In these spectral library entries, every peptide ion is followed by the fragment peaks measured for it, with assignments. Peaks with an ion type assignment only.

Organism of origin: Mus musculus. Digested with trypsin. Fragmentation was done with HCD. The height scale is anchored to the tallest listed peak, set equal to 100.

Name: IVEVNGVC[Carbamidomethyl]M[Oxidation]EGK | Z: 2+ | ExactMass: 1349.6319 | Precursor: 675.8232
102.055 : 3 [immonium E]
129.102 : 10 [y(1)-H2O]
130.086 : 4 [y(1)-NH3]
147.112 : 7 [y(1)]
185.165 : 100 [a(2)]
186.123 : 2 [y(2)-H2O]
201.123 : 15 [internal VE-CO]
204.133 : 9 [y(2)]
211.107 : 3 [internal VE-H2O]
213.159 : 71 [b(2)]
229.118 : 14 [internal VE]
271.140 : 4 [internal VNG]
314.206 : 2 [a(3)]
315.165 : 4 [y(3)-H2O]
328.184 : 3 [internal VEV]
333.176 : 4 [y(3)]
342.202 : 45 [b(3)]
413.276 : 3 [a(4)]
416.211 : 3 [y(4)-CH4SO]
437.114 : 3 [internal C[Carbamidomethyl]M[Oxidation]E]
441.273 : 3 [b(4)]
480.213 : 7 [y(4)]
576.245 : 9 [y(5)-CH4SO]
640.240 : 30 [y(5)]
732.333 : 9 [y(7)-CH4SO]
739.307 : 5 [y(6)]
796.327 : 24 [y(7)]
846.373 : 18 [y(8)-CH4SO]
893.348 : 6 [y(8)-NH3]
910.373 : 35 [y(8)]
945.444 : 11 [y(9)-CH4SO]
1009.441 : 21 [y(9)]
1074.488 : 14 [y(10)-CH4SO]
1120.464 : 5 [y(10)-H2O]
1121.458 : 6 [y(10)-NH3]
1138.487 : 27 [y(10)]
Estimated probability: 0.99

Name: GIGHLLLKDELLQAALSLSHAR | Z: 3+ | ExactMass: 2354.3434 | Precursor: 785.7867
171.112 : 31 [b(2)]
175.118 : 100 [y(1)]
200.138 : 34 [a(3)]
228.134 : 45 [b(3)]
470.247 : 21 [y(4)]
478.274 : 28 [b(5)]
583.322 : 40 [y(5)]
591.354 : 49 [b(6)]
651.891 : 22 [b(12)^2]
670.366 : 95 [y(6)]
704.445 : 27 [b(7)]
783.451 : 77 [y(7)]
854.489 : 96 [y(8)]
925.525 : 98 [y(9)]
1053.582 : 84 [y(10)]
Estimated probability: 0.98

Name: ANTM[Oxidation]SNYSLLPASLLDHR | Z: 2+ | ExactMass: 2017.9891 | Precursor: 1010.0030
175.119 : 17 [y(1)]
186.089 : 2 [b(2)]
249.091 : 2 [internal TM[Oxidation]]
269.124 : 3 [b(3)-H2O]
287.135 : 5 [b(3)]
312.177 : 44 [y(2)]
416.161 : 3 [b(4)-H2O]
427.204 : 5 [y(3)]
434.170 : 3 [b(4)]
450.163 : 2 [internal NTM[Oxidation]S]
503.189 : 2 [b(5)-H2O]
540.292 : 5 [y(4)]
617.237 : 2 [b(6)-H2O]
618.224 : 4 [b(6)-NH3]
635.242 : 2 [b(6)]
653.371 : 3 [y(5)]
740.407 : 7 [y(6)]
781.281 : 5 [b(7)-NH3]
868.312 : 2 [b(8)-NH3]
890.485 : 4 [y(8)-H2O]
891.461 : 3 [y(8)-NH3]
908.492 : 100 [y(8)]
977.999 : 7 [prec-CH4SO^2]
981.401 : 5 [b(9)-NH3]
998.423 : 2 [b(9)]
1000.988 : 6 [prec-H2O^2]
1021.577 : 26 [y(9)]
1093.505 : 2 [b(10)-H2O]
1094.486 : 4 [b(10)-NH3]
1111.509 : 3 [b(10)]
1134.665 : 13 [y(10)]
1221.692 : 26 [y(11)]
1384.757 : 11 [y(12)]
1498.789 : 7 [y(13)]
1585.826 : 9 [y(14)]
Estimated probability: 0.99